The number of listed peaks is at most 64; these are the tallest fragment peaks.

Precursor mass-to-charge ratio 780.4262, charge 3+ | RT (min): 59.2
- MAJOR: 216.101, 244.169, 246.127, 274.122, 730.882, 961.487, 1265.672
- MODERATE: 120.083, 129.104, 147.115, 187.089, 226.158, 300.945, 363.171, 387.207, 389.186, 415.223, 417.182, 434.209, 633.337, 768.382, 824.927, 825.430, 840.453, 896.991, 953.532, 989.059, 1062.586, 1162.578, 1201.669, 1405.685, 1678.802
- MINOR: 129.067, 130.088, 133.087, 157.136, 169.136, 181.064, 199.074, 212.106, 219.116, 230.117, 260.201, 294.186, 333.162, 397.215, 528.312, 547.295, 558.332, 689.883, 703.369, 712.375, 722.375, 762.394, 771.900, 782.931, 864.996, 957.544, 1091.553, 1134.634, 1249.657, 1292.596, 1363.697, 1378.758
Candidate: TNFAIIDSVIPDKNVASLM[Oxidation]FK
Confidence: 99%
Close rivals: none in contention
Modifications: oxidation on M19 | Formula: C106H171N25O32S | Calculated mass: 2338.2243 Da | Mass error: +13.9 ppm | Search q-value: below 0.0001 | Precursor neutral mass: 2338.257 Da | Residues whose order the peaks leave open: T1-N2, S8-V9, P11-V15, A16-M19
Fragment ions: 120.083 [imm(F)] | 129.104 [y1-H2O] | 130.088 [y1-NH3] | 147.115 [y1] | 199.074 [b2-NH3] | 216.101 [b2] | 219.116 [internal-FA] | 294.186 [y2] | 333.162 [internal-NFA] | 363.171 [b3] | 415.223 [internal-IDSV] | 417.182 [b4-NH3] | 434.209 [b4] | 547.295 [b5] | 633.337 [y11(2+)] | 689.883 [y12(2+)] | 712.375 [y6] | 782.931 [y14(2+)] | 840.453 [y15(2+)] | 864.996 [y16-CH4SO(2+)] | 896.991 [y16(2+)] | 953.532 [y17(2+)] | 989.059 [y18(2+)] | 1062.586 [y19(2+)] | 1201.669 [y11-CH4SO] | 1265.672 [y11] | 1378.758 [y12]

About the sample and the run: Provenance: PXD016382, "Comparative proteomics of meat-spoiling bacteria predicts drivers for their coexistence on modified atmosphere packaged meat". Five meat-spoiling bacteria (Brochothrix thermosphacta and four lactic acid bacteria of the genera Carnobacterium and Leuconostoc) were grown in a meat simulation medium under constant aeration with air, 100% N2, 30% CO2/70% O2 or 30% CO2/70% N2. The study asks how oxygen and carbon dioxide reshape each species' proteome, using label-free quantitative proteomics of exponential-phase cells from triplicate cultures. Sample conditions: material: bacterial cells; medium: meat simulation medium; time: exponential growth phase. Proteins were digested with trypsin. Fragmentation by HCD; spectra measured on Q Exactive HF-X.